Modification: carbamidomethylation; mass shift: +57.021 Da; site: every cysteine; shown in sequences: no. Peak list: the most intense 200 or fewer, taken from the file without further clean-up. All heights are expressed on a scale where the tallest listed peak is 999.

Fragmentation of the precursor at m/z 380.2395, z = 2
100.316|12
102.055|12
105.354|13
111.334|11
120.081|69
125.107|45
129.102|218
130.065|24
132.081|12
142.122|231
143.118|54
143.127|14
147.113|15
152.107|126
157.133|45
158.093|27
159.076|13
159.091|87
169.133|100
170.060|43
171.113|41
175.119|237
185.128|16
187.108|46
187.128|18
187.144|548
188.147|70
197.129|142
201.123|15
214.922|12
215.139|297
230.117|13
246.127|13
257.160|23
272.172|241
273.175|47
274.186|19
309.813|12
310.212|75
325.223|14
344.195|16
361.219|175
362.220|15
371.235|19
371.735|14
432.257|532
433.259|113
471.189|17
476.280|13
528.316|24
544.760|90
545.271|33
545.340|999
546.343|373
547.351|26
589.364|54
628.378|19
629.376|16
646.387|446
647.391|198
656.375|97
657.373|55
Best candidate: LTLASVR
Conf.: 0.99
PTMs: none | Elemental formula: C33H62N10O10 | Precursor mass error: -0.8 ppm | Bond coverage: 6 of 6 | Precursor neutral mass: 758.464 Da | Order not shown by the fragments: none
Peak assignments:
y1 +R: 175.12
y2 +V: 274.19
y3 +S: 361.22
y4 +A: 432.26
y5 +L: 545.34
y6 +T: 646.39
b2 +LT: 215.14
y1-NH3: 158.09
y2-NH3: 257.16
y3-NH3: 344.20
y5-NH3: 528.32
y6-H2O: 628.38
b2-H2O: 197.13
b3-H2O: 310.21
a2: 187.14
parent-H2O 2+: 371.24
int(LA-CO): 157.13
int(AS): 159.08
int(LA): 185.13
int(SV): 187.11
a2 isotope: 188.15
y3 isotope: 362.22
parent-H2O 2+ isotope: 371.74
y4 isotope: 433.26
y5 isotope: 546.34
y5 2nd isotope: 547.35
y6 isotope: 647.39

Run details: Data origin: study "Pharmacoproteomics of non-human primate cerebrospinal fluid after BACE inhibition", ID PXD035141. Material from Macaca mulatta was analysed. Experimental condition: material: cerebrospinal fluid. Proteins were digested with trypsin. The mass spectrometer used was Q Exactive, with HCD as the fragmentation method.